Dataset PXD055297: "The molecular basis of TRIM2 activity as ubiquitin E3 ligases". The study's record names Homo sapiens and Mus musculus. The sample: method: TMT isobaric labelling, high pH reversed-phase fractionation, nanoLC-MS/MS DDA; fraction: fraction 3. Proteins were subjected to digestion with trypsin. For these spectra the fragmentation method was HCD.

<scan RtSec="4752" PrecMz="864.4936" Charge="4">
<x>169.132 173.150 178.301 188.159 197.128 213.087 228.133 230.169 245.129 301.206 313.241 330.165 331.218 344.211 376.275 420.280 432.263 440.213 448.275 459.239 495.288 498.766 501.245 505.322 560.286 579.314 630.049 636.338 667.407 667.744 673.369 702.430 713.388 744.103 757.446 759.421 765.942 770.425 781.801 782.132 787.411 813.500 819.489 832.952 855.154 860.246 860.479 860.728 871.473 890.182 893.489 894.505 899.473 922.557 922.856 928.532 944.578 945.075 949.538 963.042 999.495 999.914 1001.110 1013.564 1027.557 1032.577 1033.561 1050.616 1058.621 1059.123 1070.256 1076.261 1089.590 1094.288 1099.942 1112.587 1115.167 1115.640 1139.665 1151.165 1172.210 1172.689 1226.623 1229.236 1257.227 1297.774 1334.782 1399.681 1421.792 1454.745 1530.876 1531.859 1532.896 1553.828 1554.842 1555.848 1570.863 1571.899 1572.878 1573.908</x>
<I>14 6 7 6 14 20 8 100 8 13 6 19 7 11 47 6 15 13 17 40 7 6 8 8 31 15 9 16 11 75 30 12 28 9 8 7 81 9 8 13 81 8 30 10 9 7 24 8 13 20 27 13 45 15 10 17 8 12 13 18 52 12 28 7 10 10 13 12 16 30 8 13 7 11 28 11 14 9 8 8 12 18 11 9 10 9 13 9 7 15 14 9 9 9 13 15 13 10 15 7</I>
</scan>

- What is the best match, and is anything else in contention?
  [TMT6plex]-NDTLNPDINIDLK[TMT6plex]PTAVLRPYQEK[TMT6plex] - very high, 99%

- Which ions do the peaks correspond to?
  213.087 (int PD), 228.133 (int LN), 230.169 (intact tag), 330.165 (int DTL), 344.211 (b1), 376.275 (y1), 440.213 (int LNPD), 459.239 (b2), 505.322 (y2), 560.286 (b3), 630.049 (y12+++), 667.744 (y13+++), 673.369 (b4), 759.421 (a5), 765.942 (y11++), 781.801 (y16+++), 782.132 (y16+++ 13C), 787.411 (b5), 819.489 (y17+++), 890.182 (y19+++), 893.489 (y5), 944.578 (y12++), 945.075 (y12++ 13C), 963.042 (b13++), 999.495 (b7), 1001.110 (y13++), 1058.621 (y14++), 1059.123 (y14++ 13C), 1112.587 (b8), 1115.167 (y15++), 1226.623 (b9), 1334.782 (y19++), 1530.876 (y11)

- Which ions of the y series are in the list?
  y1, y2, y5, y11, y12, y13, y14, y15, y16, y17 and y19.